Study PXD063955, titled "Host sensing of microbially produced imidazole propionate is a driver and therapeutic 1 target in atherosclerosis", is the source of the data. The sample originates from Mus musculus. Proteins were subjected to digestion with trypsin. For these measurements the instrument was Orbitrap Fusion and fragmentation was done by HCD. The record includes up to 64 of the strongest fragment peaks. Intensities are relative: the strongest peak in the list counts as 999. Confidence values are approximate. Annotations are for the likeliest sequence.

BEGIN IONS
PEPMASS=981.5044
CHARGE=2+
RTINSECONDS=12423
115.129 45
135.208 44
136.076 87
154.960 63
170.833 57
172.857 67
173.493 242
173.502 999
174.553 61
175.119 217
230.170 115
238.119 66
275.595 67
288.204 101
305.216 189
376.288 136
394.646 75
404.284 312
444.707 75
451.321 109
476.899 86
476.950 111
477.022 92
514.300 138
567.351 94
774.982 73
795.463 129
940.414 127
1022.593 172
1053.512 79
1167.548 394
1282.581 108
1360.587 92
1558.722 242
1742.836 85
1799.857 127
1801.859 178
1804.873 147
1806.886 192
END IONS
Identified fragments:
y1: 175.12
y8: 940.41
y9: 1053.51
y10: 1167.55
y11: 1282.58
y13: 1558.72
b1: 404.28
b2: 567.35
b4: 795.46
b6: 1022.59
a1: 376.29
imm Y: 136.08
cleaved tag: 305.22
Possible peptides:
1) [TMTpro]-VYLDNLPSASMYER	99%
Mods: a TMTpro tag on the N-terminus | Mass error: +2.7 ppm | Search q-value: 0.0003 | Protein's organism: Mus musculus